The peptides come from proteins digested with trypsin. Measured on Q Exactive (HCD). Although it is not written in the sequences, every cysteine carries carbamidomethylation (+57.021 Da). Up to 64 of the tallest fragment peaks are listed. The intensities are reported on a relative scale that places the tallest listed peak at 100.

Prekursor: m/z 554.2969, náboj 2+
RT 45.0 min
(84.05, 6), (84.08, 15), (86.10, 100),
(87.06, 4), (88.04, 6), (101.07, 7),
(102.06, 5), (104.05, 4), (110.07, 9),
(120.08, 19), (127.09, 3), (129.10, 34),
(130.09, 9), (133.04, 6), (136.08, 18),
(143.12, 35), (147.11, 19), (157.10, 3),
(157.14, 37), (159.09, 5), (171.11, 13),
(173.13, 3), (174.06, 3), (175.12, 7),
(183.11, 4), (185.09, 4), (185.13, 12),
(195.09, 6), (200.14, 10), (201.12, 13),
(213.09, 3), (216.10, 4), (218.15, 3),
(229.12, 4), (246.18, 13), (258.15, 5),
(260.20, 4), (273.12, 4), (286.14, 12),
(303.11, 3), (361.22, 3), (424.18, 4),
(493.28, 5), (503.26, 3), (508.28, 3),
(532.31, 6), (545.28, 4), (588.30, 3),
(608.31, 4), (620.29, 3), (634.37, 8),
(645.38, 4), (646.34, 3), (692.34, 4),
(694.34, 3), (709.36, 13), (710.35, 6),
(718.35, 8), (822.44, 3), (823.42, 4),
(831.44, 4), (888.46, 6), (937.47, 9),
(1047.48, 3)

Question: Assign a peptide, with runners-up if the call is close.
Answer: GIDITDFQAK
Match probability: 0.99
Other candidates: none found

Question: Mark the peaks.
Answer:
147.11,y1 +K
218.15,y2 +A
493.28,y4 +FQ
608.31,y5 +D
709.36,y6 +T
822.44,y7 +I
937.47,y8 +D
171.11,b2 +GI
286.14,b3 +D
129.10,y1-H2O
130.09,y1-NH3
200.14,y2-H2O
201.12,y2-NH3
692.34,y6-NH3
143.12,a2
258.15,a3
229.12,int ID
84.05,imm(Q-NH3)
84.08,imm(K-NH3)
86.10,imm(L/I)
88.04,imm(D)
101.07,imm(Q)
120.08,imm(F)

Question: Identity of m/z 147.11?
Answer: Peak m/z 147.11 -> y1: the last residue (K), charge 1+.

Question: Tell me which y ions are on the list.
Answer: y1, y2, y4, y5, y6, y7 and y8.

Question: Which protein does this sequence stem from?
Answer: Nuclear pore complex protein Nup153 (NUP153, P49790), residues 344 to 353.

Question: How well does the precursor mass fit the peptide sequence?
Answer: Theoretical m/z 554.2877; mass error +16.7 ppm.